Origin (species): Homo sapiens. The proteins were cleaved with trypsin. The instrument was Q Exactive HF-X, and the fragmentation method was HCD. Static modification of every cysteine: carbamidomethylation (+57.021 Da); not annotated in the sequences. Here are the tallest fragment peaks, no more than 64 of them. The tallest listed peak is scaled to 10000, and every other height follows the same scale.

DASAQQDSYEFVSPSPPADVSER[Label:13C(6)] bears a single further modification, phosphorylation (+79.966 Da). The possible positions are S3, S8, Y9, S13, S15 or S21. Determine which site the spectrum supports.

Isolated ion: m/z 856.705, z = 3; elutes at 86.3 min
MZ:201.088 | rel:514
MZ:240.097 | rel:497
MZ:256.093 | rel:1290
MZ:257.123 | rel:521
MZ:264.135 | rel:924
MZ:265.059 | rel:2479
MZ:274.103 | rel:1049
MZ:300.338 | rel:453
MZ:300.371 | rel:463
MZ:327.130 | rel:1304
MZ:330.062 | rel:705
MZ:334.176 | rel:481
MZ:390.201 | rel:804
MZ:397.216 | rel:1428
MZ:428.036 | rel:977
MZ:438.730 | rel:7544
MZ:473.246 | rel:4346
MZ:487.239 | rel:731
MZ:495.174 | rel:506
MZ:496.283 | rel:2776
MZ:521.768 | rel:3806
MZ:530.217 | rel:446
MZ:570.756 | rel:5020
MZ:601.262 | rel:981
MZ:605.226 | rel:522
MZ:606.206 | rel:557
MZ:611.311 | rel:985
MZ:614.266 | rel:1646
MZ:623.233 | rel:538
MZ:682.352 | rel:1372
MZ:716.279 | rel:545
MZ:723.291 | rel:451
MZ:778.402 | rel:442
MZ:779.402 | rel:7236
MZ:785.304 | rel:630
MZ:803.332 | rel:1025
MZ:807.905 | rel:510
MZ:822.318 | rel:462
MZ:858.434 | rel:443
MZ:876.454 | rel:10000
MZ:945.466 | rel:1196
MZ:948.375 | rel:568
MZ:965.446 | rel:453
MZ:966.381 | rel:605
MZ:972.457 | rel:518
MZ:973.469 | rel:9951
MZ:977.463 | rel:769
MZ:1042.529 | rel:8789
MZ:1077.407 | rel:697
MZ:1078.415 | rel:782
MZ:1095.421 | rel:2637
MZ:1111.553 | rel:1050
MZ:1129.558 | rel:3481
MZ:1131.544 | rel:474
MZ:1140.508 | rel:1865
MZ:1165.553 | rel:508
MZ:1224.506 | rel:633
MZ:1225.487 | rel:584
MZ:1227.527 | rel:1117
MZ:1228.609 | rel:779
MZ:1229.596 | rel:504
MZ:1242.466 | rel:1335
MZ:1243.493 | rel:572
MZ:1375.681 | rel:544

Site assignment: S15 (DASAQQDSYEFVSPS[Phospho]PPADVSER[Label:13C(6)]). The observation of y10++ at 570.756 and y10 at 1140.508 is consistent with S15 and inconsistent with S13. Supporting ion data: y10++ at 570.756, b10 at 1095.421 and y10 at 1140.508. Fit: S15, not Y9. What is seen for y8++ at 438.730, y7 at 779.402 and y8 at 876.454 fits S15 and does not fit S21.

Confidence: firm, 99%
Fragment annotation:
m/z 397.22: y3
m/z 496.28: y4
m/z 611.31: y5
m/z 682.35: y6
m/z 779.40: y7
m/z 390.20: y7++
m/z 876.45: y8
m/z 438.73: y8++
m/z 1140.51: y10
m/z 570.76: y10++
m/z 1227.53: y11
m/z 614.27: y11++
m/z 274.10: b3
m/z 601.26: b6
m/z 716.28: b7
m/z 803.33: b8
m/z 966.38: b9
m/z 1095.42: b10
m/z 858.43: y8-H2O
m/z 945.47: y9-H3PO4
m/z 473.25: y9-H3PO4++
m/z 1042.53: y10-H3PO4
m/z 521.77: y10-H3PO4++
m/z 1129.56: y11-H3PO4
m/z 1228.61: y12-H3PO4
m/z 1375.68: y13-H3PO4
m/z 256.09: b3-H2O
m/z 327.13: b4-H2O
m/z 785.30: b8-H2O
m/z 948.38: b9-H2O
m/z 1077.41: b10-H2O
m/z 1078.42: b10-NH3
m/z 1225.49: b11-NH3
m/z 257.12: internal QQ
m/z 265.06: internal PS[Phospho]
m/z 334.18: internal FVS
m/z 495.17: internal DSYE